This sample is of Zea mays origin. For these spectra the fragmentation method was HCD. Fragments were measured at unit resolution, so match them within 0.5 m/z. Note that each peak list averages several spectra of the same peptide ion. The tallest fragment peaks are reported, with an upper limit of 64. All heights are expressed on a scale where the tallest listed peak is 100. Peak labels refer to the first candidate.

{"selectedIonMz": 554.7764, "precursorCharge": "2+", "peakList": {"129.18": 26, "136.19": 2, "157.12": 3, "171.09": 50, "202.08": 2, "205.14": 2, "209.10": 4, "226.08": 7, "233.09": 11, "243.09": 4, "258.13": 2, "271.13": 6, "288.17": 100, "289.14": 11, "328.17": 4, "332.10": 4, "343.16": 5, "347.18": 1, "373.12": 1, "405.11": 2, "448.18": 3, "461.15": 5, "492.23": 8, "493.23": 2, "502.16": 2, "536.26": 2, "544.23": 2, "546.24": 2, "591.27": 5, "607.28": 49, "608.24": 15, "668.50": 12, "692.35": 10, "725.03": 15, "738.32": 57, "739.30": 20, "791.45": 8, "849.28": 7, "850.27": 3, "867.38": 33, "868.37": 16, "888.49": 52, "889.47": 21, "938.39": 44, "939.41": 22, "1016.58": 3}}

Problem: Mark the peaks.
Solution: y1-H2O (157.12); b2 (171.09); y2-NH3 (271.13); y2 (288.17); a4 (343.16); b5 (502.16); y5 (607.28); y5 isotope (608.24); y6 (738.32); y6 isotope (739.30); y7-H2O (849.28); y7 (867.38); y7 isotope (868.37); y8 (938.39); y8 isotope (939.41)

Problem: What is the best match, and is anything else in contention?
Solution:
1. GLAEMFGDLR, 0.99

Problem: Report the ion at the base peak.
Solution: That's y2 at m/z 288.17, in other words the last 2 residues (LR), charge 1+.

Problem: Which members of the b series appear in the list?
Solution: b2 and b5.